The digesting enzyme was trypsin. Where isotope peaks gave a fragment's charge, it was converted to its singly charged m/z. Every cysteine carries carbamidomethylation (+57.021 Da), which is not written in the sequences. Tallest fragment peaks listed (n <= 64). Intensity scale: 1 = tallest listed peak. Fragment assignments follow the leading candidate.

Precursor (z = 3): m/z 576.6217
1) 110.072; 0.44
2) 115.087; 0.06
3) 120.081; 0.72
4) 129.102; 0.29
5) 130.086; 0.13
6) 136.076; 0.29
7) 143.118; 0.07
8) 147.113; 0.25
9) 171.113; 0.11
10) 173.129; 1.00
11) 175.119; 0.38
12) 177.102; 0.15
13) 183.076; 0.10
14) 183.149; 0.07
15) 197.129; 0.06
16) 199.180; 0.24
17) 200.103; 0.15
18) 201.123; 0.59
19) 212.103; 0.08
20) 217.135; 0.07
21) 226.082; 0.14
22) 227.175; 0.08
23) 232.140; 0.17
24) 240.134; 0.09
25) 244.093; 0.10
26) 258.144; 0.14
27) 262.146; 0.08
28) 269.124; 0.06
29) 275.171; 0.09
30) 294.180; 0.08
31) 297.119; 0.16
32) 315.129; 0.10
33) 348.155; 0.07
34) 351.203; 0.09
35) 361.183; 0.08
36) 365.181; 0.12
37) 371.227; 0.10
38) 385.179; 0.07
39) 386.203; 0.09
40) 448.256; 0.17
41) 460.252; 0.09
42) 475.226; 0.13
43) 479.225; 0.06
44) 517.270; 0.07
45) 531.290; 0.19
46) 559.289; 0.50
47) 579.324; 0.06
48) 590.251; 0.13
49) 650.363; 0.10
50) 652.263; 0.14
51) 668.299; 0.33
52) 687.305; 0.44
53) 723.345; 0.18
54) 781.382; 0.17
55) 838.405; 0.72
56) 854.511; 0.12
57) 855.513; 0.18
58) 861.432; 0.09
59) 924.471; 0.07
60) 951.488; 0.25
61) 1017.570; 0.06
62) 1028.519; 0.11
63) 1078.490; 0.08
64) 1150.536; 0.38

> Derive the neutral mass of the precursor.
Neutral mass = 3 × (m/z − 1.00728) = 1726.843 Da.

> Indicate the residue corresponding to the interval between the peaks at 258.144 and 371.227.
It works out to 113.083, which fits leucine or isoleucine (L/I) (residue mass 113.084).

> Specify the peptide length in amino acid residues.
A total of 16 residues.

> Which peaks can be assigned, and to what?
175.119: y1+ +R
232.140: y2+ +G
475.226: y4+ +QD
590.251: y5+ +D
687.305: y6+ +P
1078.490: y9+ +PFF
258.144: b3+ +ASV
371.227: b4+ +L
579.324: b6+ +AH
650.363: b7+ +A
240.134: b3-H2O+
110.072: immonium H
120.081: immonium F

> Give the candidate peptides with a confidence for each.
ASVLAHAPFFPDQDGR
ID confidence: 0.99